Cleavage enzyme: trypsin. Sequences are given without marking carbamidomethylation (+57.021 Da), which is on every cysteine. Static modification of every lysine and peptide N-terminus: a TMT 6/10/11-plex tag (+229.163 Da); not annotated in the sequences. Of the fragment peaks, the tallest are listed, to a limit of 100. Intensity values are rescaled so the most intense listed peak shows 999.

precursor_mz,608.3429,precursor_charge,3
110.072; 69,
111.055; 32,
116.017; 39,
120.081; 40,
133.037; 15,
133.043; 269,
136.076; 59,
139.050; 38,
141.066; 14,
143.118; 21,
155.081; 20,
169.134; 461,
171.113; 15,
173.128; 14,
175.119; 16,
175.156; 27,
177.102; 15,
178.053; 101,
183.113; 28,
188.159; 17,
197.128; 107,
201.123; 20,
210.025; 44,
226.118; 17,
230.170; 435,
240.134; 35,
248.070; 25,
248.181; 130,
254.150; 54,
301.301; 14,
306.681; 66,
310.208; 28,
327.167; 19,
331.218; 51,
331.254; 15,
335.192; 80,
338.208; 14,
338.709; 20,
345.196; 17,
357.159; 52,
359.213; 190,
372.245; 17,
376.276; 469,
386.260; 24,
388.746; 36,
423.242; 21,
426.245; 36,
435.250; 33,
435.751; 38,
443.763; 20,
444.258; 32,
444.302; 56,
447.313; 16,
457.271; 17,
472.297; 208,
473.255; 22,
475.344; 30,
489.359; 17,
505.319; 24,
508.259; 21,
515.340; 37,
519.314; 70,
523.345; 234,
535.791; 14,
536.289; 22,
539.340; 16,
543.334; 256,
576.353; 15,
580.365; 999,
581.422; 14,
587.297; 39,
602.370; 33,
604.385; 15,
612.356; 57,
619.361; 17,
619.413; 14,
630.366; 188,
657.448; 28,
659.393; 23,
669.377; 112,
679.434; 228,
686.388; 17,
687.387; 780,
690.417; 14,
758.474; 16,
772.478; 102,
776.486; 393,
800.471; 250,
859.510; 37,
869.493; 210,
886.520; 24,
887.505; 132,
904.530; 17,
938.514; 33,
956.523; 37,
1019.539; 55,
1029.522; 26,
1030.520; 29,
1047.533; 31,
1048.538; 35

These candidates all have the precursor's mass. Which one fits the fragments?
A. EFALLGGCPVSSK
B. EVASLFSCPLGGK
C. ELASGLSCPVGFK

Choice C (ELASGLSCPVGFK). Matches (b and y ions) = 2 for A, 2 for B and 14 for C.

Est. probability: 99%
Peak assignments:
120.08 → imm. F
133.04 → imm. C(cam)
143.12 → internal GL-CO
169.13 → internal PV-CO
171.11 → internal GL
173.13 → internal LS-CO
183.11 → internal LS-H2O
197.13 → internal PV
201.12 → internal LS
230.17 → tag ion
248.07 → internal SC
254.15 → internal PVG
331.22 → a1
357.16 → internal CPV
359.21 → b1
376.28 → y1
388.75 → y5^2
444.30 → a2
472.30 → b2
515.34 → a3
523.35 → y2
543.33 → b3
580.37 → y3
602.37 → a4
612.36 → b4-H2O
630.37 → b4
659.39 → a5
669.38 → b5-H2O
679.43 → y4
687.39 → b5
772.48 → a6
776.49 → y5
800.47 → b6
859.51 → a7
869.49 → b7-H2O
887.51 → b7
1019.54 → a8
1029.52 → b8-H2O
1030.52 → b8-H2O M+1
1047.53 → b8
1048.54 → b8 M+1